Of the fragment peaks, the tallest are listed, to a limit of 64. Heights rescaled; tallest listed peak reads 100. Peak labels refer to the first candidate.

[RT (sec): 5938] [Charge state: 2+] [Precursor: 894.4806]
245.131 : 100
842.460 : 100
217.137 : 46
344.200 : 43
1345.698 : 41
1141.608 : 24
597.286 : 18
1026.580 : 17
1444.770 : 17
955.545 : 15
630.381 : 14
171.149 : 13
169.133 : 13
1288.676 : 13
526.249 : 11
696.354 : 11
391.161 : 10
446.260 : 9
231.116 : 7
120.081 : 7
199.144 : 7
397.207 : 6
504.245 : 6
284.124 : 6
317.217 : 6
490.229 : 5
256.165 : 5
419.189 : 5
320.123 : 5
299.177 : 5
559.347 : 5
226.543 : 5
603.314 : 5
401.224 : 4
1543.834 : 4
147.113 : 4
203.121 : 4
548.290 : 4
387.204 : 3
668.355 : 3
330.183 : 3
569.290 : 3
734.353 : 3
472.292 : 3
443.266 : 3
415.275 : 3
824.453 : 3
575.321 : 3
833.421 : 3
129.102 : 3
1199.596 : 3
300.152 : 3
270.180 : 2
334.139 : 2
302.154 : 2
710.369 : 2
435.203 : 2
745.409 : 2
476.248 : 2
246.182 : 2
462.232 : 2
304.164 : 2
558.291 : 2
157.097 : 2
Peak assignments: 147.113 -> y1; 246.182 -> y2; 317.217 -> y3; 446.260 -> y4; 559.347 -> y5; 630.381 -> y6; 745.409 -> y7; 842.460 -> y8; 955.545 -> y9; 1026.580 -> y10; 1141.608 -> y11; 1288.676 -> y12; 1345.698 -> y13; 1444.770 -> y14; 1543.834 -> y15; 245.131 -> b2; 344.200 -> b3; 443.266 -> b4; 833.421 -> b8; 129.102 -> y1-H2O; 824.453 -> y8-H2O; 217.137 -> a2; 415.275 -> a4; 157.097 -> int VG; 171.149 -> int VV-CO; 199.144 -> int VV; 203.121 -> int MV-CO; 231.116 -> int MV; 256.165 -> int VVG; 284.124 -> int PDA; 300.152 -> int DAI; 304.164 -> int VGF; 320.123 -> int GFD; 330.183 -> int MVV; 334.139 -> int FDA; 387.204 -> int MVVG; 391.161 -> int GFDA; 397.207 -> int DAIP; 419.189 -> int VGFD; 526.249 -> int PDALE; 597.286 -> int PDALEA; 120.081 -> Imm-F
Possible identities:
- IMVVGFDAIPDALEAVK, near certain
Mods: none; Molecular formula: C82H134N18O24S; Error: -4.1 ppm; Matched intensity: 87%; Bonds covered: 15 of 16; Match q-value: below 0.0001; Protein match: Monosaccharide ABC transporter substrate-binding protein, CUT2 family (Ferpe_0154, H9U9W4); Protein positions: 229-245; Organism: Fervidobacterium pennivorans; Measured neutral mass: 1786.947 Da; Order taken from the database: I1-M2

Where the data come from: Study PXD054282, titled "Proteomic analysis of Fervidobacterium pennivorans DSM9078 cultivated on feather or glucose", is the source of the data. Sampled organism(s): Fervidobacterium pennivorans DSM 9078. Digestion enzyme: trypsin. The data come from Orbitrap Exploris 480.